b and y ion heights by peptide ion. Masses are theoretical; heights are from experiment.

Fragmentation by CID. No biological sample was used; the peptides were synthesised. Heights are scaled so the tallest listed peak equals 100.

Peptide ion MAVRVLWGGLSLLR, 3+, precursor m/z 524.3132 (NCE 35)
    175.119 [7] y1
    201.147 [9] y3++
    203.085 [7] b2
    229.631 [5] b4++
    244.663 [5] y4++
    279.165 [4] b5++
    288.203 [18] y2
    301.205 [7] y5++
    302.153 [2] b3
    329.716 [4] y6++
    335.707 [16] b6++
    358.227 [13] y7++
    401.287 [35] y3
    428.747 [40] b7++
    451.266 [31] y8++
    457.257 [35] b8++
    458.254 [36] b4
    485.768 [22] b9++
    488.319 [100] y4
    507.808 [27] y9++
    542.310 [27] b10++
    557.323 [9] b5
    585.826 [15] b11++
    601.403 [15] y5
    635.393 [16] y11++
    642.368 [7] b12++
    658.425 [33] y6
    670.407 [44] b6
    684.927 [76] y12++
    698.910 [7] b13++
    715.446 [56] y7
    720.446 [56] y13++
    856.486 [18] b7
    901.525 [22] y8
    913.508 [7] b8
    970.529 [15] b9

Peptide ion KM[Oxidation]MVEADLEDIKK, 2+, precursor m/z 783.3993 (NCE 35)
    275.208 [5] y2
    276.138 [3] b2
    388.292 [16] y3
    407.178 [3] b3
    411.180 [2] b7++
    430.740 [3] y7++
    466.258 [2] y8++
    467.722 [1] b8++
    503.319 [10] y4
    506.247 [15] b4
    530.780 [2] y9++
    532.244 [1] b9++
    580.314 [2] y10++
    589.757 [2] b10++
    632.361 [8] y5
    635.289 [8] b5
    645.834 [2] y11++
    646.299 [3] b11++
    706.326 [5] b6
    710.347 [12] b12++
    719.352 [100] y12++
    745.445 [27] y6
    821.353 [18] b7
    860.472 [10] y7
    931.509 [18] y8
    934.437 [5] b8
    1060.552 [27] y9
    1063.480 [10] b9
    1159.620 [14] y10
    1178.507 [28] b10
    1290.661 [19] y11
    1291.591 [37] b11
    1419.686 [9] b12
    1437.696 [6] y12

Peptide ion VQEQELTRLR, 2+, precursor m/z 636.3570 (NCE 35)
    228.134 [14] b2
    288.203 [13] y2
    329.722 [8] y5++
    357.177 [9] b3
    394.243 [2] y6++
    444.304 [3] y3
    458.272 [100] y7++
    485.235 [9] b4
    492.759 [5] b8++
    522.793 [18] y8++
    545.352 [9] y4
    549.301 [3] b9++
    586.823 [18] y9++
    614.278 [40] b5
    658.436 [19] y5
    727.362 [10] b6
    787.478 [7] y6
    828.410 [1] b7
    915.537 [6] y7
    984.511 [39] b8
    1044.580 [10] y8
    1097.595 [39] b9

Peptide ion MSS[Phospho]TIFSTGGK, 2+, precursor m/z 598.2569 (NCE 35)
    204.134 [6] y2
    219.080 [26] b2
    261.156 [29] y3
    298.656 [1] y6++
    355.198 [5] y7++
    362.203 [38] y4
    386.078 [13] b3
    405.721 [5] y8++
    449.235 [100] y5
    487.126 [5] b4
    489.221 [6] y9++
    532.737 [24] y10++
    709.388 [43] y7
    747.278 [9] b6
    810.436 [32] y8
    834.310 [3] b7
    935.358 [4] b8
    977.434 [43] y9
    992.379 [2] b9
    1049.401 [11] b10
    1064.466 [24] y10

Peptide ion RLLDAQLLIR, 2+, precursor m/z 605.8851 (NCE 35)
    175.119 [3] y1
    270.192 [2] b2
    288.203 [2] y2
    383.277 [6] b3
    401.287 [4] y3
    405.745 [3] b7++
    462.287 [1] b8++
    498.303 [86] b4
    514.371 [2] y4
    642.430 [1] y5
    697.399 [24] b6
    713.467 [100] y6
    810.483 [13] b7
    828.494 [7] y7
    923.567 [16] b8
    941.578 [7] y8
    1036.651 [17] b9
    1054.662 [12] y9

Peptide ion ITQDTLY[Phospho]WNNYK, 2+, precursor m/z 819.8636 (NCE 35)
    310.176 [7] y2
    343.198 [4] b3
    424.219 [6] y3
    458.225 [15] b4
    538.262 [16] y4
    540.731 [3] y7++
    559.272 [19] b5
    591.255 [4] y8++
    648.768 [6] y9++
    672.356 [29] b6
    712.798 [51] y10++
    724.341 [57] y5
    763.322 [29] y11++
    915.386 [24] b7
    967.371 [100] y6
    1080.455 [51] y7
    1101.465 [9] b8
    1181.503 [36] y8
    1215.508 [6] b9
    1296.530 [33] y9
    1329.551 [7] b10
    1424.588 [1] y10
    1492.614 [7] b11

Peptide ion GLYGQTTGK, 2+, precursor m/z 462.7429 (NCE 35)
    171.113 [11] b2
    204.134 [4] y2
    305.182 [4] y3
    334.176 [12] b3
    377.690 [100] y7++
    391.198 [4] b4
    406.230 [8] y4
    434.232 [1] y8++
    519.256 [3] b5
    534.288 [5] y5
    591.310 [45] y6
    620.304 [2] b6
    721.352 [3] b7
    754.373 [68] y7
    778.373 [1] b8

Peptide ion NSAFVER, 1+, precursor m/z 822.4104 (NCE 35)
    273.119 [94] b3
    304.162 [17] y2
    403.230 [75] y3
    420.188 [100] b4
    519.256 [49] b5
    550.298 [36] y4
    621.336 [70] y5
    648.299 [23] b6
    708.367 [45] y6

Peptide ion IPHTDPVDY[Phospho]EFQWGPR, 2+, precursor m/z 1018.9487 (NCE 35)
    329.193 [2] y3
    348.203 [1] b3
    515.273 [4] y4
    564.278 [9] b5
    643.331 [3] y5
    697.787 [4] b11++
    737.314 [2] y11++
    760.399 [1] b7
    761.816 [1] b12++
    790.399 [4] y6
    845.351 [11] y13++
    875.426 [9] b8
    913.880 [100] y14++
    919.442 [3] y7
    962.407 [14] y15++
    1162.472 [14] y8
    1247.498 [2] b10
    1277.499 [5] y9
    1376.567 [2] y10
    1394.566 [2] b11
    1473.620 [39] y11
    1522.625 [2] b12
    1588.647 [6] y12
    1689.694 [3] y13
    1708.704 [3] b13

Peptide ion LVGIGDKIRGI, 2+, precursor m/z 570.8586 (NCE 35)
    213.160 [9] b2
    270.181 [14] b3
    342.208 [1] b7++
    345.224 [8] y3
    379.730 [8] y7++
    383.265 [4] b4
    436.272 [8] y8++
    440.287 [15] b5
    458.309 [25] y4
    464.782 [100] y9++
    476.801 [13] b9++
    505.311 [37] b10++
    514.317 [70] y10++
    555.314 [6] b6
    586.404 [17] y5
    683.409 [2] b7
    701.430 [6] y6
    758.452 [52] y7
    796.493 [3] b8
    871.536 [3] y8
    928.557 [31] y9
    1009.615 [2] b10

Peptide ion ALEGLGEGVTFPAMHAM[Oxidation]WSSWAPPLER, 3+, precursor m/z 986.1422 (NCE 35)
    371.193 [2] b4
    484.277 [4] b5
    514.298 [1] y4
    541.298 [2] b6
    611.351 [35] y5
    670.341 [7] b7
    682.388 [10] y6
    727.362 [4] b8
    792.375 [3] y13++
    826.430 [14] b9
    864.908 [1] b17++
    868.468 [4] y7
    893.414 [2] y15++
    927.478 [11] b10
    941.940 [53] y16++
    955.500 [6] y8
    957.948 [2] b18++
    1015.474 [39] y17++
    1042.532 [3] y9
    1044.979 [2] b20++
    1065.998 [100] y18++
    1074.547 [5] b11
    1115.532 [20] y19++
    1138.019 [4] b21++
    1144.043 [66] y20++
    1173.538 [23] b22++
    1208.564 [20] y21++
    1228.611 [5] y10
    1237.075 [77] y22++
    1293.617 [3] y23++
    1322.128 [13] y24++
    1386.649 [7] y25++

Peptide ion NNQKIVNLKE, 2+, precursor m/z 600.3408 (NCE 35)
    229.093 [11] b2
    276.155 [38] y2
    301.679 [3] y5++
    349.203 [2] b6++
    357.152 [21] b3
    358.221 [10] y6++
    389.239 [17] y3
    406.225 [10] b7++
    422.269 [8] y7++
    462.767 [13] b8++
    485.247 [41] b4
    486.298 [27] y8++
    503.282 [59] y4
    526.814 [81] b9++
    543.319 [51] y9++
    697.399 [71] b6
    715.435 [52] y6
    811.442 [40] b7
    843.530 [49] y7
    924.526 [100] b8
    971.588 [16] y8
    1052.621 [8] b9